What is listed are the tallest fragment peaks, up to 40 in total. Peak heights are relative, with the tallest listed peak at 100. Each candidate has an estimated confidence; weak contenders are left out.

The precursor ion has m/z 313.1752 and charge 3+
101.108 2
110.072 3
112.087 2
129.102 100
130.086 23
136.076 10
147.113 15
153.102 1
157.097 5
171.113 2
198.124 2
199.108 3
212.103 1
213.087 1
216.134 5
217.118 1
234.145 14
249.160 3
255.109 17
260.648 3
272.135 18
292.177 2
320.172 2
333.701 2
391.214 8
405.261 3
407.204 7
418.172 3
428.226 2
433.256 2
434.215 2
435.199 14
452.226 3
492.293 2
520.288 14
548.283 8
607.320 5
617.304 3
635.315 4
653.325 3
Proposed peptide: GVDRYISK
Chance of being right: 0.99
Theoretical neutral mass: 936.5029 Da
Error: +0.9 ppm
Explained intensity: 78%
Bond coverage: 5 of 7
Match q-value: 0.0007
What each peak is: a2 129.102 | y1-NH3 130.086 | internal-DR 272.135 | y1 147.113 | internal-RYIS 520.288 | y2 234.145 | internal-DRY 435.199 | imm Y 136.076 | internal-DRYI 548.283 | y6++ 391.214 | y2-H2O 216.134 | b2 157.097 | y5++ 333.701 | b4 428.226 | imm K 101.108 | internal-RY 320.172 | imm R-NH3 112.087 | internal-RYI 433.256 | internal-RY-CO 292.177 | y2-NH3 217.118

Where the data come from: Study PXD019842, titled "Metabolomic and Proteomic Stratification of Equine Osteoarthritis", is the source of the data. Sample species: Equus caballus. Experimental condition: material: synovial fluid; extract: ProteoMiner depleted. Digested with trypsin. MS/MS acquired on Q Exactive.